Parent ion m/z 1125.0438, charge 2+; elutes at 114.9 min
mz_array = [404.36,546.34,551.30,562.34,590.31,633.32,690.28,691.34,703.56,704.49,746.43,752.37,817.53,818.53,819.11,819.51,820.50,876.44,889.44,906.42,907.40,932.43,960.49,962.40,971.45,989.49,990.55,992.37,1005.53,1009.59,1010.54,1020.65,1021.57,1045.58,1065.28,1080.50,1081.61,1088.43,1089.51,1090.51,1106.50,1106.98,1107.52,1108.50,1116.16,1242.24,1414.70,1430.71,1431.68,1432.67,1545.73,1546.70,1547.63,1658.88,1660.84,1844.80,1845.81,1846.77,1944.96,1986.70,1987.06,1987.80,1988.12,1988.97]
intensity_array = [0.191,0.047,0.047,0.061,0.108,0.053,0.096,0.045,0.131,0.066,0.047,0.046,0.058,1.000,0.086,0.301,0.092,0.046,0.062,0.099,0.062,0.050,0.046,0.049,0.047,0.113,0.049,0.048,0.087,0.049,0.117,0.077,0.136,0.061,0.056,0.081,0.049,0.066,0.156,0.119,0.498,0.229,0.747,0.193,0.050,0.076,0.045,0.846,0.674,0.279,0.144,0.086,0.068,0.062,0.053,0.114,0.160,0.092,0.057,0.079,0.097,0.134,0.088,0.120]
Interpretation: (itraq8)-VWLDPN(deam)ETNEIANAN(deam)SR (0.70); (itraq8)-VWLDPN(deam)ETNEIAN(deam)ANSR (0.20)
Same sequence; the site is what is uncertain.
Protein's organism: Homo sapiens; Neutral mass: 2248.073 Da
Fragment annotation, taking the likeliest candidate:
ion	m/z
b1	404.36
b2	590.31
y6	633.32
b3	703.56
b3 13C	704.49
y7	746.43
b4	818.53
y9-H2O	971.45
y9	989.49
y9 13C	990.55
y10	1090.51
precursor-H2O^2	1116.16
y13-NH3	1414.70
y13	1431.68
y13 13C	1432.67
y14	1546.70
y14 13C	1547.63
y16	1845.81
y16 13C	1846.77

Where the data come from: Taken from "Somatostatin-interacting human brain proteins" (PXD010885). Derived from Homo sapiens. Recorded for this sample: material: brain frontal lobe extract; clinical group: non-dementia postmortem; extract: streptavidin affinity capture eluate with biotinylated somatostatin peptide baits; mixed baits: SST28, SST14, SST14Δ7–10 control. Proteins were digested with trypsin. For these measurements the instrument was Orbitrap Fusion ETD and fragmentation was done by CID. Expect fragment mass errors of up to 0.5 m/z.